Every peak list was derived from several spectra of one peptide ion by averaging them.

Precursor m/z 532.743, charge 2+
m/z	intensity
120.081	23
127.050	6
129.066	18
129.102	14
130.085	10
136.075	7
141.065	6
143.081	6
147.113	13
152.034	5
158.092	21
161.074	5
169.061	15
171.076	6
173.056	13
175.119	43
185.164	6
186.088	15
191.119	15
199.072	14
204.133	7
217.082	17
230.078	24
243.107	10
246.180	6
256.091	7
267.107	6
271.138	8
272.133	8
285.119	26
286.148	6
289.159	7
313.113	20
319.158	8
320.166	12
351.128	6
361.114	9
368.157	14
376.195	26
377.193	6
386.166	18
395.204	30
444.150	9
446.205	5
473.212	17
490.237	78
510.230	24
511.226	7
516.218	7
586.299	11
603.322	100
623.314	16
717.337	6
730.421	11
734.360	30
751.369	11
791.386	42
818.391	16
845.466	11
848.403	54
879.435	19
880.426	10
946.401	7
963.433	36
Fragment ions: 175.12 (y1), 289.16 (y2), 376.20 (y3), 490.24 (y4), 603.32 (y5), 734.36 (y6), 791.39 (y7), 848.40 (y8), 963.43 (y9), 217.08 (b2), 158.09 (y1-NH3), 272.13 (y2-NH3), 473.21 (y4-NH3), 586.30 (y5-NH3), 717.34 (y6-NH3), 946.40 (y9-NH3), 199.07 (b2-H2O), 256.09 (b3-H2O), 313.11 (b4-H2O), 444.15 (b5-H2O), 173.06 (internal N(+0.98)G), 230.08 (internal N(+0.98)GG), 361.11 (internal N(+0.98)GGM), 446.21 (internal MLNS), 377.19 (y3 isotope)
Candidate: TN(+0.98)GGMLNSNR - 99%
Mods: deamidation on N2
Chemical formula: C40H69N15O17S
Explained intensity: 57%
Protein match: Uncharacterized protein YhhA (yhhA, P0ADX7)

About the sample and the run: Species sampled: Escherichia coli. MS/MS fragmentation: HCD.